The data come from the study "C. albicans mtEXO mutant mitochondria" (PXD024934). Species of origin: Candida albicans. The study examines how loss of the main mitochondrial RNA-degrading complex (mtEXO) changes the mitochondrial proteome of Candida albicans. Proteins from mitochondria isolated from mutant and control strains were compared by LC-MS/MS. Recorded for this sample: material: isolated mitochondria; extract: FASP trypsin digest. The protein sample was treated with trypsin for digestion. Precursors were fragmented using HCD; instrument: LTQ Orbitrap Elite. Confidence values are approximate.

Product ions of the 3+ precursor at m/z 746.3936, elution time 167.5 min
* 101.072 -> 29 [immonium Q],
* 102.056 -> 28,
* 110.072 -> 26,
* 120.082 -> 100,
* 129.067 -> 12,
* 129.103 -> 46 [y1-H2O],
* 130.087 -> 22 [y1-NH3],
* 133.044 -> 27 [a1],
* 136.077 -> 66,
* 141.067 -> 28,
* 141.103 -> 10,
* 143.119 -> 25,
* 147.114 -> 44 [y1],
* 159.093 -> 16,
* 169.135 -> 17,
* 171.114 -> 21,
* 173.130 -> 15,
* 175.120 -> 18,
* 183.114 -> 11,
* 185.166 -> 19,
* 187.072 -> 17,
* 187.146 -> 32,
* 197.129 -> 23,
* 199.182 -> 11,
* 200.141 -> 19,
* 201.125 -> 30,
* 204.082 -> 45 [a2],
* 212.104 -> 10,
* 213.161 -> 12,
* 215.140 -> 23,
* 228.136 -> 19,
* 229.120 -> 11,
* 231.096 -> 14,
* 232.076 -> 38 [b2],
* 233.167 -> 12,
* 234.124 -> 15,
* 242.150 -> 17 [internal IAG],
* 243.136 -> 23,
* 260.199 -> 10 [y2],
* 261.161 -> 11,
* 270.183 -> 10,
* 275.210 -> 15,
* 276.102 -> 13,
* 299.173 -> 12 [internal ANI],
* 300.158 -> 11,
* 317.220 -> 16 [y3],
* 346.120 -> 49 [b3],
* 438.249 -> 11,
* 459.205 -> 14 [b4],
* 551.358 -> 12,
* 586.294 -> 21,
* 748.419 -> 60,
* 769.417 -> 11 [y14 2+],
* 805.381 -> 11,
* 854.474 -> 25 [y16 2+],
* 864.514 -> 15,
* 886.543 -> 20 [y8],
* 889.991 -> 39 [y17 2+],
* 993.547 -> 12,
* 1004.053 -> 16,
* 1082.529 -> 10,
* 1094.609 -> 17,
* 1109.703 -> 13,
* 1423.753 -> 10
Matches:
1. C[+57.0215]ANIAGLTETGLQTLQNLGIK + a sodium ion in place of a proton (+21.982 Da) (site open)	weak, 40%
2. anything else	weak, 60%